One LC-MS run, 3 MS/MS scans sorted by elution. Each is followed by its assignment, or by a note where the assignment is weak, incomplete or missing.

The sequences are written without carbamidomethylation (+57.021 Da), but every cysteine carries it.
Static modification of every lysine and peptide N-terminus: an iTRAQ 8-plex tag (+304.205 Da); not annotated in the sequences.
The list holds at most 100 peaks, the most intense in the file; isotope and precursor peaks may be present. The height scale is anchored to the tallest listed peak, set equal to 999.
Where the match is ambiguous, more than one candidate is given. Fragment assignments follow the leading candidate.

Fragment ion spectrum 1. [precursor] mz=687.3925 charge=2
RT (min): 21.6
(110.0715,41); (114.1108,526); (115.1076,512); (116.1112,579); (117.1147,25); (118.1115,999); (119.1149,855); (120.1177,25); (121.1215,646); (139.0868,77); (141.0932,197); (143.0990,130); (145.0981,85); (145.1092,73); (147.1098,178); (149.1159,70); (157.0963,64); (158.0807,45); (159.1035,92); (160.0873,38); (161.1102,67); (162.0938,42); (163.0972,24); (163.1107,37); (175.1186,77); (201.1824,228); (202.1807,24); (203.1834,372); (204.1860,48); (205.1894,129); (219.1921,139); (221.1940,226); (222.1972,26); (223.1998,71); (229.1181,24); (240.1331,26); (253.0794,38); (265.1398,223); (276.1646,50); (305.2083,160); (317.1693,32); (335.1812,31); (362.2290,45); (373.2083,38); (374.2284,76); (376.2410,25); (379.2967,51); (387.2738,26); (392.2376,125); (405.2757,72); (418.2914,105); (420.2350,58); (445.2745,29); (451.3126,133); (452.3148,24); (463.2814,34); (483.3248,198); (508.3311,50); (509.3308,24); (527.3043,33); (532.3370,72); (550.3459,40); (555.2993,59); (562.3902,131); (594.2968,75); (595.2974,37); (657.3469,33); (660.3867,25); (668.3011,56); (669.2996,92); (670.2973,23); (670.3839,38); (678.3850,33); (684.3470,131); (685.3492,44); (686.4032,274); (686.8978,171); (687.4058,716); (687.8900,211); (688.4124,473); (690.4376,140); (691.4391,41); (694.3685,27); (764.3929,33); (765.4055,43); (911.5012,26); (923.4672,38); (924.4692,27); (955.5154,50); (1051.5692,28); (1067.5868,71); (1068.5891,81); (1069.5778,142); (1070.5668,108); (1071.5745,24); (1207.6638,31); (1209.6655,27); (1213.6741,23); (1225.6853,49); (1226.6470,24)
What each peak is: {"114.11": "tag reporter", "115.11": "tag reporter", "116.11": "tag reporter", "117.11": "tag reporter", "118.11": "tag reporter", "119.11": "tag reporter", "120.12": "tag reporter", "121.12": "tag reporter", "305.21": "tag ion", "392.24": "b1", "451.31": "y1", "452.31": "y1 isotope", "527.30": "a2", "555.30": "b2", "678.39": "precursor-H2O^2", "684.35": "b3", "685.35": "b3 isotope", "690.44": "y4", "691.44": "y4 isotope", "923.47": "b6", "924.47": "b6 isotope"}
Possible identities:
#1 SYEPAAK	60%
#2 something else	40%
Precursor neutral mass: 1372.770 Da

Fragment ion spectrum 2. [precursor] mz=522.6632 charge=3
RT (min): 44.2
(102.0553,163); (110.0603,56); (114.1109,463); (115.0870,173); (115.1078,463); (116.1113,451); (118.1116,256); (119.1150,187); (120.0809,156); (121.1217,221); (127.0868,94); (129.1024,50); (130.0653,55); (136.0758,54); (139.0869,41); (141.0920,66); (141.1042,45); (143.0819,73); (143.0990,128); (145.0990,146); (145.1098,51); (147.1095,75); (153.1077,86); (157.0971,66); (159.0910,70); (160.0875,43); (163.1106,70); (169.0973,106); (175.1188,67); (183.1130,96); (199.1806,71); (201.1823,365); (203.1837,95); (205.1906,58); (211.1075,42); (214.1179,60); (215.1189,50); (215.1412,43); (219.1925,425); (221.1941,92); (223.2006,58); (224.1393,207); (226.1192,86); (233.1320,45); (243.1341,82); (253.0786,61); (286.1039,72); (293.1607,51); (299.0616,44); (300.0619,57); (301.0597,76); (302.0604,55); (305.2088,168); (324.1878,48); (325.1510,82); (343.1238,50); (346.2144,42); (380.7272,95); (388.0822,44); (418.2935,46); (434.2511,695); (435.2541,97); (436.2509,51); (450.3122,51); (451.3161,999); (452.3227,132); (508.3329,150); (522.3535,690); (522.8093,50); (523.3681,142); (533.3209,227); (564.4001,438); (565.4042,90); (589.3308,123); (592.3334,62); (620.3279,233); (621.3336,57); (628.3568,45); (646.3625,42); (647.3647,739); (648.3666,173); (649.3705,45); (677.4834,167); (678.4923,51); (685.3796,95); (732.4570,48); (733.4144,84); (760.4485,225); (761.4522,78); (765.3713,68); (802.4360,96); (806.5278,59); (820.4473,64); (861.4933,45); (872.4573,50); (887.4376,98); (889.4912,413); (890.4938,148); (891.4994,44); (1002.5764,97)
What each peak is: {"102.06": "immonium E", "114.11": "tag reporter", "115.11": "tag reporter", "116.11": "tag reporter", "118.11": "tag reporter", "119.12": "tag reporter", "121.12": "tag reporter", "214.12": "int. VN", "243.13": "int. LE", "305.21": "tag ion", "434.25": "b1", "435.25": "b1 isotope", "451.32": "y1", "452.32": "y1 isotope", "533.32": "b2", "564.40": "y2", "565.40": "y2 isotope", "647.36": "b3", "648.37": "b3 isotope", "649.37": "b3 2nd isotope", "677.48": "y3", "678.49": "y3 isotope", "732.46": "a4", "760.45": "b4", "761.45": "b4 isotope", "806.53": "y4", "861.49": "a5", "872.46": "b5-NH3", "889.49": "b5", "890.49": "b5 isotope", "891.50": "b5 2nd isotope", "1002.58": "b6"}
Possible identities:
#1 EVNLELLK	95%
PTMs: only the fixed ones
Elemental formula: C57[13C]14H124N16[15N]2O20
Explained intensity: 54%
Backbone bonds with an ion: 7 of 7
Species: Penaeus vannamei
Precursor neutral mass: 1564.968 Da
Order taken from the database: none

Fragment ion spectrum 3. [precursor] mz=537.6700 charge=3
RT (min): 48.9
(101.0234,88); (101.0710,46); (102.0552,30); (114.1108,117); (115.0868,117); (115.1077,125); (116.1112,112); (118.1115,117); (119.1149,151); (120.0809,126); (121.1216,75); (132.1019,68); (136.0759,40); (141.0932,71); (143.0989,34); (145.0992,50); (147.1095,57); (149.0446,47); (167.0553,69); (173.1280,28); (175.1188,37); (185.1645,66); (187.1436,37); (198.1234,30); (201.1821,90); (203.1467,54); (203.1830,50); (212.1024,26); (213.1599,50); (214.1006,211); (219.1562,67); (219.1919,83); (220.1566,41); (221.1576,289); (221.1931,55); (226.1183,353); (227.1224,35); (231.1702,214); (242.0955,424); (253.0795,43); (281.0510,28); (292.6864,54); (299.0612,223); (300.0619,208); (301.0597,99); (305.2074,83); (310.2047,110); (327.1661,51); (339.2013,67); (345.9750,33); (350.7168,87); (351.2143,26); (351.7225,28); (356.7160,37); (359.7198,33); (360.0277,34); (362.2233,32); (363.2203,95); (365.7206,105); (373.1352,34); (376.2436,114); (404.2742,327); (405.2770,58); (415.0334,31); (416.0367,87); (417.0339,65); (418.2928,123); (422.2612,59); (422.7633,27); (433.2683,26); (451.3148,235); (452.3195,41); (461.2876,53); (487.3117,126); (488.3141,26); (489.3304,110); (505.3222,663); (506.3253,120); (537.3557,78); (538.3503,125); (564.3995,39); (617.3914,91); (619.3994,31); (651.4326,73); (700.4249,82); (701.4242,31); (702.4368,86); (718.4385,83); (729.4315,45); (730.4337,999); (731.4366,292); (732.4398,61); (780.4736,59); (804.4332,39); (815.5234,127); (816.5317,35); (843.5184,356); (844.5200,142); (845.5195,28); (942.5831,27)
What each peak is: {"101.07": "immonium Q", "102.06": "immonium E", "114.11": "tag reporter", "115.11": "tag reporter", "116.11": "tag reporter", "118.11": "tag reporter", "119.11": "tag reporter", "121.12": "tag reporter", "376.24": "b1", "451.31": "y1", "452.32": "y1 isotope", "489.33": "b2", "564.40": "y2", "617.39": "b3", "651.43": "y3", "700.42": "b4-H2O", "701.42": "b4-H2O isotope", "718.44": "b4", "780.47": "y4"}
Possible identities:
#1 ALQTLESLK	90%
PTMs: only the fixed ones
Elemental formula: C58[13C]14H127N17[15N]2O21
Explained intensity: 16%
Backbone bonds with an ion: 8 of 8
Species: Penaeus vannamei
Precursor neutral mass: 1609.988 Da
Order taken from the database: none

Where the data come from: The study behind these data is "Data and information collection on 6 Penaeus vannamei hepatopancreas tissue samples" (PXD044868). The sample is from Penaeus vannamei. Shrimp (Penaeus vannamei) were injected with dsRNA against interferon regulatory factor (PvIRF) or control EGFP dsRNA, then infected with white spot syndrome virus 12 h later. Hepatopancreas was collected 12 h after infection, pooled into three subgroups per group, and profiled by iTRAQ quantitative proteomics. Hepatopancreas protein extraction, iTRAQ labelling of pooled subgroups (3 per group), LC-MS/MS on a Q Exactive HF. Recorded for this sample: material: hepatopancreas; treatment: white spot syndrome virus infection; time: 12 h post infection. Proteins were digested with trypsin. The instrument in this experiment was Q Exactive HF.